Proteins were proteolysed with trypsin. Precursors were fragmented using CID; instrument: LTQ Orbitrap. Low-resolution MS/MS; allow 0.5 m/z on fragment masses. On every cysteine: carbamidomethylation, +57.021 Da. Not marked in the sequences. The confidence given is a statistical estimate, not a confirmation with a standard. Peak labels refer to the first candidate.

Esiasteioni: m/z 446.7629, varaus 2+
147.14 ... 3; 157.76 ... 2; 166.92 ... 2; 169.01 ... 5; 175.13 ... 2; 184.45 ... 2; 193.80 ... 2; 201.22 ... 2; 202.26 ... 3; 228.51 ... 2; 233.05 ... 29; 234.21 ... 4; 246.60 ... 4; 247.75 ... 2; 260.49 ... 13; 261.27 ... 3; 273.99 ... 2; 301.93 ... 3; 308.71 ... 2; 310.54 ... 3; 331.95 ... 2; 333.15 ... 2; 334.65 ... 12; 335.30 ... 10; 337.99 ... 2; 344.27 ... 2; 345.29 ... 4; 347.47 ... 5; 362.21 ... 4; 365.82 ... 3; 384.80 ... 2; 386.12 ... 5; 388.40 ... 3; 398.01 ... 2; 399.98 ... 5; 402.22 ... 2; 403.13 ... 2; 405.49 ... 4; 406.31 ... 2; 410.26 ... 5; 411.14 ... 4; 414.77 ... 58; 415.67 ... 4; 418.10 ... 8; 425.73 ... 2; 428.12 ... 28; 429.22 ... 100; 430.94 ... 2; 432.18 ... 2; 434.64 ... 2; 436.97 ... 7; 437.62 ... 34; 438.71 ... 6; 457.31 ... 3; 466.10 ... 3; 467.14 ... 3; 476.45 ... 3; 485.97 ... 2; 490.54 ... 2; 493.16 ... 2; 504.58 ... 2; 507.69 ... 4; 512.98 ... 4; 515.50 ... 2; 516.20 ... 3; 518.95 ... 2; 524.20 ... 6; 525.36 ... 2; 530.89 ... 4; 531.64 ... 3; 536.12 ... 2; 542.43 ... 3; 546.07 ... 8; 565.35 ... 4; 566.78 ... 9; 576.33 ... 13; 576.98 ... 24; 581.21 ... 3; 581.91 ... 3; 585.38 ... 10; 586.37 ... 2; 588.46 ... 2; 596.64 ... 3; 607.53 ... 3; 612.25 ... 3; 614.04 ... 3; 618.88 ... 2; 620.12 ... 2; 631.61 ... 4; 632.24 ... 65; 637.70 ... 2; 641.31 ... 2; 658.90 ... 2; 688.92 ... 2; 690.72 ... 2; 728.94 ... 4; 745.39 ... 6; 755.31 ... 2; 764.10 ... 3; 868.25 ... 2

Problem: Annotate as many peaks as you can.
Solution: y1 +K = 147.14, y4 +ALS = 418.10, y6 +TI = 632.24, y7 +I = 745.39, b3 +M[+15.9949]IT = 362.21, b5 +IA = 546.07, a2 = 233.05, parent-H2O²⁺ = 437.62

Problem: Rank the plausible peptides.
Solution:
1) M[+15.9949]ITIALSK - 98%

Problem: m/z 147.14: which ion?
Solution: The peak at m/z 147.14 comes from y1, that is, the last residue (K), charge 1+.

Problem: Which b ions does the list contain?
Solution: b3 and b5.

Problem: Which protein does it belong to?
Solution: ATP phosphoribosyltransferase (hisG, A0A2T5IDA8), residues 1 to 8.

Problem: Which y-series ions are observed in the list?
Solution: y1, y4, y6 and y7.